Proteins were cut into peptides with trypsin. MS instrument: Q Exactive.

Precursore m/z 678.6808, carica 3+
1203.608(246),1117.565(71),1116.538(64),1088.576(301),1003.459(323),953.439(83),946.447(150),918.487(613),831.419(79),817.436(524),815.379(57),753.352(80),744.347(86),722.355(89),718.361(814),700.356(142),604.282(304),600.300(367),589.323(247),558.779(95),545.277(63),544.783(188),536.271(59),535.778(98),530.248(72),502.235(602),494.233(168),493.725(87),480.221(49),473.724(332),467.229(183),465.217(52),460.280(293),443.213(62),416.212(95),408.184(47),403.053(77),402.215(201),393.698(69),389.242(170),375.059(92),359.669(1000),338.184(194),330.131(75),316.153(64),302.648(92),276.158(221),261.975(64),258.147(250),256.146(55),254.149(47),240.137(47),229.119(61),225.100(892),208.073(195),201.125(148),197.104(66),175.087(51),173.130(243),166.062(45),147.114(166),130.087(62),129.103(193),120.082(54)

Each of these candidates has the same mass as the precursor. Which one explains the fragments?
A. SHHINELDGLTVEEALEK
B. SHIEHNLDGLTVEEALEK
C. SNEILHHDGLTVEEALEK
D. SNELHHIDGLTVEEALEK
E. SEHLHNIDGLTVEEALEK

B (SHIEHNLDGLTVEEALEK).

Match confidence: near certain
Annotated peaks: 147.114 y_1, 276.158 y_2, 389.242 y_3, 460.280 y_4, 589.323 y_5, 718.361 y_6, 817.436 y_7, 918.487 y_8, 1088.576 y_10, 1203.608 y_11, 225.100 b_2, 338.184 b_3, 467.229 b_4, 604.282 b_5, 302.648 b_5++, 359.669 b_6++, 831.419 b_7, 416.212 b_7++, 946.447 b_8, 473.724 b_8++, 1003.459 b_9, 502.235 b_9++, 1116.538 b_10, 558.779 b_10++, 129.103 y_1-H2O, 130.087 y_1-NH3, 258.147 y_2-H2O, 700.356 y_6-H2O, 465.217 b_8-NH3++, 493.725 b_9-NH3++, 600.300 b_11-H2O++, 197.104 a_2, 173.130 internal TV-CO, 201.125 internal TV, 229.119 internal LD, 330.131 internal EEA, 443.213 internal EEAL, 480.221 internal HNLD